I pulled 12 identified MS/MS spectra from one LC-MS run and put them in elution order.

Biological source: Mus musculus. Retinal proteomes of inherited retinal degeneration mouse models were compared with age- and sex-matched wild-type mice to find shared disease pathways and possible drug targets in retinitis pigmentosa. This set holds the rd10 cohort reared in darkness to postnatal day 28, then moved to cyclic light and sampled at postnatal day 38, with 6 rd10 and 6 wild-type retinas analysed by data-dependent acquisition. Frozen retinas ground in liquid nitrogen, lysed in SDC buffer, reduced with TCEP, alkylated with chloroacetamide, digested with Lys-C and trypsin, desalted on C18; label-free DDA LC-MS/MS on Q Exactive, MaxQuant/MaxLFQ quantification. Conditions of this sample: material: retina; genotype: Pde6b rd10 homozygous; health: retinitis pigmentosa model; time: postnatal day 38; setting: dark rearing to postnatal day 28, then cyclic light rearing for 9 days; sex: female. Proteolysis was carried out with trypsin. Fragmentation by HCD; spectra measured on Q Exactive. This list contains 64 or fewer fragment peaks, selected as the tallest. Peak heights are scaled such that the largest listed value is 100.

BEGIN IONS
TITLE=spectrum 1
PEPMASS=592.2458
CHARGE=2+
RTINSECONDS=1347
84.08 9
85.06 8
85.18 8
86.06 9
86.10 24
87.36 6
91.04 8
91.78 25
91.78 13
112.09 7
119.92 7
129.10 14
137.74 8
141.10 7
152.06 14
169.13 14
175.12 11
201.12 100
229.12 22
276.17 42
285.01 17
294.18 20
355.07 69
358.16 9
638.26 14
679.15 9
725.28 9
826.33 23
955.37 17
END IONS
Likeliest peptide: DLETSC[+57.0215]SDTR
How sure: almost certain, 99%
Other candidates: none
Peaks accounted for:
175.12	y1
276.17	y2
638.26	y5
725.28	y6
826.33	y7
955.37	y8
229.12	b2
358.16	b3
201.12	a2
86.10	Imm-L/I
112.09	Imm-R-NH3

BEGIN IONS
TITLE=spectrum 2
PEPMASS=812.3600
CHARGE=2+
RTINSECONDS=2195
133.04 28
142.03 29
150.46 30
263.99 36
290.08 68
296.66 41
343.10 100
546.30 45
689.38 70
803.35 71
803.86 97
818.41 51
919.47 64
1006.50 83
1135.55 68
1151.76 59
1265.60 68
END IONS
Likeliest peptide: QAC[+57.0215]EESTEAQETLK
How sure: highly likely, 90%
Other candidates: none
Peaks accounted for:
689.38	y6
919.47	y8
1006.50	y9
1135.55	y10
343.10	b3-NH3
803.35	precursor-H2O^2
290.08	int(C[+57.0215]E)
133.04	Imm-C(cam)
803.86	precursor-H2O^2 iso1

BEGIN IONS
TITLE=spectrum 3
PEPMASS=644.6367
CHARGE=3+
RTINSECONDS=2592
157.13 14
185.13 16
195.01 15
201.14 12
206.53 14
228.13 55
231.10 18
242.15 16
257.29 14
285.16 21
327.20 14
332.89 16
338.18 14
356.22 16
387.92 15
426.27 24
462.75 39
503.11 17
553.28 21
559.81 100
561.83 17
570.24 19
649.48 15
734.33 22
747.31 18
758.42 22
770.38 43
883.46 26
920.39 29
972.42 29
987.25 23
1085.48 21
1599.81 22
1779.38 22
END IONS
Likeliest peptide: NLREEQLEADGTENADK
How sure: highly likely, 90%
Other candidates: none
Peaks accounted for:
734.33	y7
920.39	y9
228.13	b2
770.38	b6
883.46	b7

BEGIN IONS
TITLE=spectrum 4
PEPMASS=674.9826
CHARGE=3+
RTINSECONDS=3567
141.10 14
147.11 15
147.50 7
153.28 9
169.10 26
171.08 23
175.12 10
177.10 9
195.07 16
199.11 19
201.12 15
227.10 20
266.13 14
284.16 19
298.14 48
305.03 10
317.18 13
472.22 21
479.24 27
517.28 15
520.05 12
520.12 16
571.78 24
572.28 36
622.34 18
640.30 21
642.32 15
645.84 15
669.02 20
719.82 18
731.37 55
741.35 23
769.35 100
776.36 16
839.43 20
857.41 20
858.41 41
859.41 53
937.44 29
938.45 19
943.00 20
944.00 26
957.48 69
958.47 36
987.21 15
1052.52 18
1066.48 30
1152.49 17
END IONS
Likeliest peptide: RGEEPAEPAEPEPTEAWK
How sure: highly likely, 90%
Other candidates: none
Peaks accounted for:
147.11	y1
731.37	y6
479.24	y8^2
776.36	y14^2
472.22	b4
640.30	b6
769.35	b7
937.44	b9
1066.48	b10
741.35	a7
298.14	int(EPA)

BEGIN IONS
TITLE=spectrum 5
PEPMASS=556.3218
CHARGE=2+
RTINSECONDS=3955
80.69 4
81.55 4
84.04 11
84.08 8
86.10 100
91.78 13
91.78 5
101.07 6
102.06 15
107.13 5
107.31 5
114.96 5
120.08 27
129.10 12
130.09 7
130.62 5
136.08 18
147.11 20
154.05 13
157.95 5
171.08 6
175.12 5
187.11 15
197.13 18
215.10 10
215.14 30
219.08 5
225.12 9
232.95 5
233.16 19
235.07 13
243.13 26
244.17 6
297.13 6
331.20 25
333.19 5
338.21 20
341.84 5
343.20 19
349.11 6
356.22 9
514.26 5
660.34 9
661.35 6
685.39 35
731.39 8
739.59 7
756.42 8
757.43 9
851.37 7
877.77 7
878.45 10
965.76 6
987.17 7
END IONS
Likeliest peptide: ELLAPSGLPSK
How sure: almost certain, 99%
Other candidates: none
Peaks accounted for:
147.11	y1
331.20	y3
685.39	y7
343.20	y7^2
243.13	b2
356.22	b3
129.10	y1-H2O
130.09	y1-NH3
225.12	b2-H2O
338.21	b3-H2O
102.06	a1
215.14	a2
84.04	Imm-E-H2O
84.08	Imm-K-NH3
86.10	Imm-L/I

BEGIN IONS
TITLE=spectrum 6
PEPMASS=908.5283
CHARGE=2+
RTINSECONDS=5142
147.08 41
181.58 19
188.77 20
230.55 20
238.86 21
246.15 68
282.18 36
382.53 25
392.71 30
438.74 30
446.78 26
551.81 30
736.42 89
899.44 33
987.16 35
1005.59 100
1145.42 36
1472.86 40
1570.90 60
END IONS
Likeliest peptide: ATLAQRPAPVPLANAVVQ
How sure: highly likely, 90%
Other candidates: none
Peaks accounted for:
147.08	y1
246.15	y2
1005.59	b10
551.81	b11^2
736.42	b15^2
1570.90	b16
282.18	int(PLA)

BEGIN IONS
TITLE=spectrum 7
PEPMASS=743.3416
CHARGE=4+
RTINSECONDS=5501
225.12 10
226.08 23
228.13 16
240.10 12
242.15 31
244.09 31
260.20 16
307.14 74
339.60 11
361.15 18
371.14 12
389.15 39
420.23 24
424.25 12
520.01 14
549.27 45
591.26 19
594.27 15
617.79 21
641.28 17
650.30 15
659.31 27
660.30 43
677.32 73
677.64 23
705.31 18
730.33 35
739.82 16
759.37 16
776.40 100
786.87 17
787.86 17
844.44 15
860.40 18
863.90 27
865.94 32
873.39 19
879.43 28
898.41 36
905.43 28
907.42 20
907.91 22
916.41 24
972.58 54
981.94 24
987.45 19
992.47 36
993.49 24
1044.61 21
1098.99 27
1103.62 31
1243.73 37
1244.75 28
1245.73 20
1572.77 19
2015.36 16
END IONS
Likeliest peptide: ENYLSEHC[+57.0215]PPLHIPGSM[+15.9949]SEVQELC[+57.0215]K
How sure: highly likely, 90%
Other candidates: none
Peaks accounted for:
307.14	y2
420.23	y3
549.27	y4
677.32	y5
776.40	y6
905.43	y7
992.47	y8
244.09	b2
660.30	b17^3
659.31	y5-H2O
759.37	y6-NH3
226.08	b2-H2O
389.15	b3-H2O
730.33	b12-H2O^2
786.87	b13-H2O^2
863.90	b15-H2O^2
907.42	b16-H2O^2
907.91	b16-NH3^2
228.13	int(VQ)

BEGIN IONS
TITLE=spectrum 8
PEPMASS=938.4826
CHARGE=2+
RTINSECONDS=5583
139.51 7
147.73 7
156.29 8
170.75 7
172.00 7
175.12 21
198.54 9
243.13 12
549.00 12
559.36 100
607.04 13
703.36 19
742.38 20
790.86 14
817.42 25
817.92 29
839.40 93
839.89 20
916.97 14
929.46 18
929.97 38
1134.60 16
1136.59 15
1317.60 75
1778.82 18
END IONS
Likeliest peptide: LEVERDNFAQDLGTLR
How sure: highly likely, 90%
Other candidates: none
Peaks accounted for:
175.12	y1
559.36	y5
1134.60	y10
703.36	y12^2
817.42	y14^2
243.13	b2
742.38	b6
1317.60	b11
839.40	b7-NH3
929.97	precursor-NH3^2
817.92	y14^2 iso1

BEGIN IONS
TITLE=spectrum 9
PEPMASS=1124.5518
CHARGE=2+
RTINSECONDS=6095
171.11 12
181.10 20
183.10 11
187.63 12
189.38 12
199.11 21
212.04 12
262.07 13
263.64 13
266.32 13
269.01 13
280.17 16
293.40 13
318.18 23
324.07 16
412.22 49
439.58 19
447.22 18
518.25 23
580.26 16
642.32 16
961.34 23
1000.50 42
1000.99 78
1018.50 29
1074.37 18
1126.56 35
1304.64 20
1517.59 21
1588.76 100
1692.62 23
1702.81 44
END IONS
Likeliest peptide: TFPTVNPSTGEVIC[+57.0215]QVAEGNK
How sure: highly likely, 90%
Other candidates: none
Peaks accounted for:
318.18	y3
518.25	y5
1018.50	y9
1588.76	y15
1702.81	y16
1000.50	y19^2
447.22	b4
642.32	b6-H2O
412.22	int(PTVN)

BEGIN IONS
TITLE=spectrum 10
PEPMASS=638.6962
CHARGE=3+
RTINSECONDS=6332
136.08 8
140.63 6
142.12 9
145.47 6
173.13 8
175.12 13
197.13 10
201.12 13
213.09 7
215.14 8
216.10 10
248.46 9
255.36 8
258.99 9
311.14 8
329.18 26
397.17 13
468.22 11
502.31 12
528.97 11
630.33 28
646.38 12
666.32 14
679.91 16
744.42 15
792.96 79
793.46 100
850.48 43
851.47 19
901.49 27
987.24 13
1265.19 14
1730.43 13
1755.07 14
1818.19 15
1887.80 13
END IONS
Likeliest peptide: ITDPEILESRYPVILR
How sure: highly likely, 90%
Other candidates: none
Peaks accounted for:
175.12	y1
502.31	y8^2
679.91	y11^2
744.42	y12^2
792.96	y13^2
850.48	y14^2
215.14	b2
197.13	b2-H2O
136.08	Imm-Y

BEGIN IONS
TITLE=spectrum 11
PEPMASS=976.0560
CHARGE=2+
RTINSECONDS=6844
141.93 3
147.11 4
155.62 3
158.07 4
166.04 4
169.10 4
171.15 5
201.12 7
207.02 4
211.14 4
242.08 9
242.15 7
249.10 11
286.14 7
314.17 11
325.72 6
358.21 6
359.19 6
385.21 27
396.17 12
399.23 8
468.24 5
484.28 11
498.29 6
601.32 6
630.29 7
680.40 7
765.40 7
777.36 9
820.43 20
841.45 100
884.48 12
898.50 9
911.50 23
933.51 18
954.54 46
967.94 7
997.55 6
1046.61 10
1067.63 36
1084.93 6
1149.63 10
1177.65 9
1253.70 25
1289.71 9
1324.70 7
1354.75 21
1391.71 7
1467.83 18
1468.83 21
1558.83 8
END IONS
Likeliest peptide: VVDAVLTWILPRPAQSVS
How sure: highly likely, 90%
Other candidates: none
Peaks accounted for:
841.45	y8
954.54	y9
1067.63	y10
1253.70	y11
1354.75	y12
1467.83	y13
314.17	b3
385.21	b4
484.28	b5
884.48	b8
680.40	b7-H2O
171.15	a2
211.14	int(LP)
286.14	int(VDA)
399.23	int(DAVL)
1468.83	y13 iso1

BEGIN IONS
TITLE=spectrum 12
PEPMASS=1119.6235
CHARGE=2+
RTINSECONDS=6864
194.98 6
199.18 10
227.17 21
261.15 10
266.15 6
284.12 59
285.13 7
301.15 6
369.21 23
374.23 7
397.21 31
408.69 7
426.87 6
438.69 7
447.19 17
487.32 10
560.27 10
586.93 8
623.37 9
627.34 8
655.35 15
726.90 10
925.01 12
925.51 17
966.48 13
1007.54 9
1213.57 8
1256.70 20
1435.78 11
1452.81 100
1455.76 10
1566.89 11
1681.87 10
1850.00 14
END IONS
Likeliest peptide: LLYPADIPVGNDQLLELLNK
How sure: highly likely, 90%
Other candidates: none
Peaks accounted for:
261.15	y2
374.23	y3
487.32	y4
1256.70	y11
1452.81	y13
726.90	y13^2
925.01	y17^2
227.17	b2
1435.78	y13-NH3
655.35	b6-H2O
199.18	a2
284.12	int(PAD)
397.21	int(PADI)
447.19	int(YPAD)
925.51	y17^2 iso1